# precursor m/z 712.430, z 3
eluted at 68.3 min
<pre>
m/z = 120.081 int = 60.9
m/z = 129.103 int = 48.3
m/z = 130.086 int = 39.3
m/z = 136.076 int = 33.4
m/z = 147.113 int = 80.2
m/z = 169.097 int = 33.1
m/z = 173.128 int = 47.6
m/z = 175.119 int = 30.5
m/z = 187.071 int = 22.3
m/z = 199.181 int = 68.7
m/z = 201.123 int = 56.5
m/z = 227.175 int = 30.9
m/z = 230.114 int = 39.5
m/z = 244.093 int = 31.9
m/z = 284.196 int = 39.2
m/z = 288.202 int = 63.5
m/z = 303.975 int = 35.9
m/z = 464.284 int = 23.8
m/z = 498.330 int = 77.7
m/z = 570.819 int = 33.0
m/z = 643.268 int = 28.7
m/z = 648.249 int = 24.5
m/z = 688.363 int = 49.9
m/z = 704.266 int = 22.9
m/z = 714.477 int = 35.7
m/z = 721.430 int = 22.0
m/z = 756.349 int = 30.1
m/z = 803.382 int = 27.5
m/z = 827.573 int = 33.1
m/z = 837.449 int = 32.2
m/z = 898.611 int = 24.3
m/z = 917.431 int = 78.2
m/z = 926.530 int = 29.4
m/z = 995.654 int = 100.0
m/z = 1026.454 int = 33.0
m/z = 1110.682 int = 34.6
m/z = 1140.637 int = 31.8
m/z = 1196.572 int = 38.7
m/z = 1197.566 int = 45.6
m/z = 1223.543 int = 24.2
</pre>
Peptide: KKEVVLDNVDPAILDLIIK, probability 90%
PTMs: none
Chemical formula: C98H171N23O29
Calculated mass: 2134.2613 Da
Intensity explained: 35%
Bonds covered: 8 of 18
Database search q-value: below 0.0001
From protein: Kelch-like protein 41 (KLHL41, O60662)
Position in protein: 71-89
Residues whose order the peaks leave open: E3-N8, L14-I18
Fragment matches: 129.103 -> b2++, 130.086 -> y1-NH3+, 147.113 -> y1+, 498.330 -> y9++, 570.819 -> b10++, 714.477 -> y6+, 827.573 -> y7+, 898.611 -> y8+, 926.530 -> b8+, 995.654 -> y9+, 1110.682 -> y10+, 1140.637 -> b10+

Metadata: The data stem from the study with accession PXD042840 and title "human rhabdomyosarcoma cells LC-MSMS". Biological source: Homo sapiens. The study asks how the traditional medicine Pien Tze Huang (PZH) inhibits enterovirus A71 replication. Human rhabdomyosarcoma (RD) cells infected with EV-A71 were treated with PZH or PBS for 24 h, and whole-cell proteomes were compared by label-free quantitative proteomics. Sample conditions: strain: RD cell line; EV-A71 strain H; material: cells; medium: DMEM with 2% FBS; treatment: EV-A71 infection + vehicle (PBS); dose: MOI 0.01; time: 24 h. The proteins underwent trypsin digestion. Peptides were fragmented with HCD and the spectra were recorded on Q Exactive HF.